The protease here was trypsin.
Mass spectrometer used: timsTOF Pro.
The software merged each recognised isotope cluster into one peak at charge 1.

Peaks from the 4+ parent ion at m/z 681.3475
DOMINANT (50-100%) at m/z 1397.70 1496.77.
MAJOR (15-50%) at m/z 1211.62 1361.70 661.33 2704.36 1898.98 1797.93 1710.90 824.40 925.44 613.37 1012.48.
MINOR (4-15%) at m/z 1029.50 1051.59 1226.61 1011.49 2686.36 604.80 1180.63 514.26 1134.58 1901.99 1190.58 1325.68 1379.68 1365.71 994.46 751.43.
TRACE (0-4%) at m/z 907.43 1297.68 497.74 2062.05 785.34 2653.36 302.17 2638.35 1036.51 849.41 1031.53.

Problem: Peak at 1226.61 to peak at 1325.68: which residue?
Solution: Delta = 99.07; match: valine (V) (residue mass 99.07).

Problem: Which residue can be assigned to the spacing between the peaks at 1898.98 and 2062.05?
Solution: Gap of 163.07 observed, consistent with residue mass 163.06 for tyrosine (Y).

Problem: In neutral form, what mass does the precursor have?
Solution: First m/z − 1.00728, then × 4: 2721.361 Da.

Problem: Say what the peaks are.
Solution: 613.37 y5; 1051.59 y9; 1211.62 y10; 1397.70 y11; 1496.77 y12; 1710.90 y13; 1797.93 y14; 1898.98 y15; 2062.05 y16; 1031.53 y16++; 514.26 b4; 661.33 b5; 824.40 b6; 925.44 b7; 1012.48 b8; 1226.61 b9; 1325.68 b10; 1379.68 y11-H2O; 907.43 b7-H2O; 994.46 b8-H2O; 497.74 b8-H2O++; 604.80 b9-H2O++; 1297.68 a10; 302.17 int SK[hydroxyisobutyryl]

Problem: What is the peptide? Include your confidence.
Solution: REDIFYTSK[hydroxyisobutyryl]VWC[Carbamidomethyl]TSLHPELVR
Confidence: 90%